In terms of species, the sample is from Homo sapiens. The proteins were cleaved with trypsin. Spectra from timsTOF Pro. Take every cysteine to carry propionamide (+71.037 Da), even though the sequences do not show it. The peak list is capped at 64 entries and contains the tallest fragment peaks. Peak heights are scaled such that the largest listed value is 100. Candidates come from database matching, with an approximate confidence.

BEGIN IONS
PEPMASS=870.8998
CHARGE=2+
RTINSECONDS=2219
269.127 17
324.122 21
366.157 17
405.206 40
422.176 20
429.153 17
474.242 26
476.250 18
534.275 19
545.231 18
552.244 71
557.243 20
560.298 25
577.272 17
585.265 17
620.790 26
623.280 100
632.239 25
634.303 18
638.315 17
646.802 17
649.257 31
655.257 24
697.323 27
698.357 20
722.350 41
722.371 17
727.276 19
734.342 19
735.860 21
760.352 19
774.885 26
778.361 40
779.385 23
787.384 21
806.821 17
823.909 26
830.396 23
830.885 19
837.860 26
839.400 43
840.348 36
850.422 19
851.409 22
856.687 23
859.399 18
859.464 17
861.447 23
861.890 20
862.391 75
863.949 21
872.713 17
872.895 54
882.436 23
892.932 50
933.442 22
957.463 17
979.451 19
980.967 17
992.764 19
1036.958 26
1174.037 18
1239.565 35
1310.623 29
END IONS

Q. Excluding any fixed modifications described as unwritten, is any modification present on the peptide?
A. Yes - oxidation on M7 and oxidation on M13.

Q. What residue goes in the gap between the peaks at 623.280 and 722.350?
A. Observed difference: 99.070. Matching residue: valine (V). Residue mass: 99.068.

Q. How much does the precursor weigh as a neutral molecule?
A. The expression (m/z − 1.00728) × 2 evaluates to 1739.785 Da.

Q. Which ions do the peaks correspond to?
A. 405.206 is y3 +TER | 552.244 is y4 +M[Oxidation] | 623.280 is y5 +A | 722.350 is y6 +V | 850.422 is y7 +Q | 979.451 is y8 +E | 1239.565 is y10 +M[Oxidation]L | 1310.623 is y11 +A | 778.361 is y14^2+ +TGS | 649.257 is b7 | 646.802 is y11-H2O^2+ | 269.127 is b3-H2O | 585.265 is b7-CH4SO | 632.239 is b7-NH3 | 861.890 is parent-H2O^2+ | 862.391 is parent-NH3^2+

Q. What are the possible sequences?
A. ANTGSAM[Oxidation]LEQVAM[Oxidation]TER 99%

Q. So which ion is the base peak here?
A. The signal at m/z 623.280 corresponds to y5, namely the last 5 residues (AMTER), charge 1+.

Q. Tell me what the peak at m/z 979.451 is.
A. The peak at m/z 979.451 is y8: the last 8 residues (EQVAMTER), charge 1+.

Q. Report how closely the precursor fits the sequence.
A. m/z (calc) = 870.8982; error = +1.8 ppm.